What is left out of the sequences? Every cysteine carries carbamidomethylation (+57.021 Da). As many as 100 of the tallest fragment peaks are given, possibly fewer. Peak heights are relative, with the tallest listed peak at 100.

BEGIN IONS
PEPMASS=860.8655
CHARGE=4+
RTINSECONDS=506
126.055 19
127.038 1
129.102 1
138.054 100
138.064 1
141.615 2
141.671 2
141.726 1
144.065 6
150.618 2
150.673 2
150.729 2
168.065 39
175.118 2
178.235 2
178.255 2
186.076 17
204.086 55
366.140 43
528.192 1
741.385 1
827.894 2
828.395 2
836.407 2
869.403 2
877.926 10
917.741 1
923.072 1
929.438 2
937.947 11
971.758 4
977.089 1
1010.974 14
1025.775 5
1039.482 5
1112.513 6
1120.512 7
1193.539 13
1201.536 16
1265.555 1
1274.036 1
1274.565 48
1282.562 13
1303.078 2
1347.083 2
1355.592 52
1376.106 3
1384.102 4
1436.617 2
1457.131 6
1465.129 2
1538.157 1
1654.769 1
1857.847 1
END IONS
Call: unassigned

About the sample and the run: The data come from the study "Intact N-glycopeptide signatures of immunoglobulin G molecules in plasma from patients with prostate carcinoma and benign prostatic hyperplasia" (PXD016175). The analysed material came from Homo sapiens. The sample: material: blood plasma, purified IgG; clinical group: benign prostatic hyperplasia; extract: HILIC N-glycopeptide enrichment. Digest: trypsin. MS instrument: Orbitrap Fusion Lumos | fragmentation: HCD.